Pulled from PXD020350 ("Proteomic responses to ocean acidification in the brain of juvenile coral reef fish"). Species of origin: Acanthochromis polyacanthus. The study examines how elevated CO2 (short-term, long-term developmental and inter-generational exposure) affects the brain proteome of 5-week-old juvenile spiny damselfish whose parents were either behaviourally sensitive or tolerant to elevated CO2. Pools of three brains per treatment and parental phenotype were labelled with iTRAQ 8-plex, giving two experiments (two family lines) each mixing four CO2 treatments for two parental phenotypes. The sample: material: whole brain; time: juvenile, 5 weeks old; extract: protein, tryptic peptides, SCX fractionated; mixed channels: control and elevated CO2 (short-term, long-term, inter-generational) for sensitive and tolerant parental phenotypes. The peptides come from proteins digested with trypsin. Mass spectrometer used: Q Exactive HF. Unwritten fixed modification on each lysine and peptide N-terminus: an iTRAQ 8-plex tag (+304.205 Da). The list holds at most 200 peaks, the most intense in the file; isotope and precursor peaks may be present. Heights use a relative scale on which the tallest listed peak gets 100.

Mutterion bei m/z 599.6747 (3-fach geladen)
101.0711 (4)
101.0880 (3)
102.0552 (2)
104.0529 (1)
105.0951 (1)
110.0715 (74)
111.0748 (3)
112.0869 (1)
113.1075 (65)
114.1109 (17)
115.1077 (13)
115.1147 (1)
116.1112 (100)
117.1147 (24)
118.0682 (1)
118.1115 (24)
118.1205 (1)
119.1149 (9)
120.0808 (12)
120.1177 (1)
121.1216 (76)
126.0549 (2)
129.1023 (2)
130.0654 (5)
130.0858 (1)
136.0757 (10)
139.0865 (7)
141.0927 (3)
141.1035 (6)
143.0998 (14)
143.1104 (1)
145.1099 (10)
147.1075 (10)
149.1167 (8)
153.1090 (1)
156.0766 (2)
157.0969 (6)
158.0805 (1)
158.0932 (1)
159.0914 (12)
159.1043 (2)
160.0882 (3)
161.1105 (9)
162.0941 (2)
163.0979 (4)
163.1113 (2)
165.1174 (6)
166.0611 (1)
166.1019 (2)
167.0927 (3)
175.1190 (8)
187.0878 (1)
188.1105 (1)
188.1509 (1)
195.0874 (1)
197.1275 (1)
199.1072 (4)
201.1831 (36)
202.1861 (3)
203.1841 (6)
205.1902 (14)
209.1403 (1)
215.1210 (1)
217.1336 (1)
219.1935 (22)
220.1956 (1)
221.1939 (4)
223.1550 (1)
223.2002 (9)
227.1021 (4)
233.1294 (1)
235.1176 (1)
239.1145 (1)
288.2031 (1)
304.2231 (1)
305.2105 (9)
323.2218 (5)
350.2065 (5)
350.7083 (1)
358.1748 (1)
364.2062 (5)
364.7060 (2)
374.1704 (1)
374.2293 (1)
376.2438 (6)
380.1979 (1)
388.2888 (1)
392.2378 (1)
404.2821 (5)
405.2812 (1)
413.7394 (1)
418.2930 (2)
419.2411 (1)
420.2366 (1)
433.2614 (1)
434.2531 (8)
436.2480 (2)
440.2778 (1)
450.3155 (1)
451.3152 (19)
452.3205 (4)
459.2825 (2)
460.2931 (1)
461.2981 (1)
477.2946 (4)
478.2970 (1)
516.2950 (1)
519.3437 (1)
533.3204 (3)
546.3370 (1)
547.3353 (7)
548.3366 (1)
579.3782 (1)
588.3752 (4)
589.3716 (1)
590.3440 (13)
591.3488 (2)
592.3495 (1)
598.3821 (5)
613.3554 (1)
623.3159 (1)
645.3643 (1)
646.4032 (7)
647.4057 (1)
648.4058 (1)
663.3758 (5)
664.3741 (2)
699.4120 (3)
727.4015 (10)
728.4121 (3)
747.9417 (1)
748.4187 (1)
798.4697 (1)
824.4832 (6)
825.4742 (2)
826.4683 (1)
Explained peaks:
E immonium 102.0552
H immonium 110.0715
H immonium isotope 111.0748
tag reporter 113.1075
tag reporter 114.1109
tag reporter 115.1077
tag reporter 115.1147
tag reporter 116.1112
tag reporter 117.1147
tag reporter 118.1115
tag reporter 118.1205
tag reporter 119.1149
tag reporter 120.1177
tag reporter 121.1216
tag ion 305.2105
b4²⁺ 364.2062
b4²⁺ isotope 364.7060
internal-FPE 374.1704
b1 404.2821
b1 isotope 405.2812
b5²⁺ 413.7394
y1 451.3152
y1 isotope 452.3205
b2 533.3204
b3 590.3440
b3 isotope 591.3488
b3 2nd isotope 592.3495
a4 699.4120
b4 727.4015
y4 824.4832
Leading candidate: VEGHVFPEFK - high
Elemental formula: C71[13C]14H129N19[15N]2O21; Intensity explained: 56%; Bond coverage: 7 of 9; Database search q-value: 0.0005; Precursor neutral mass: 1796.002 Da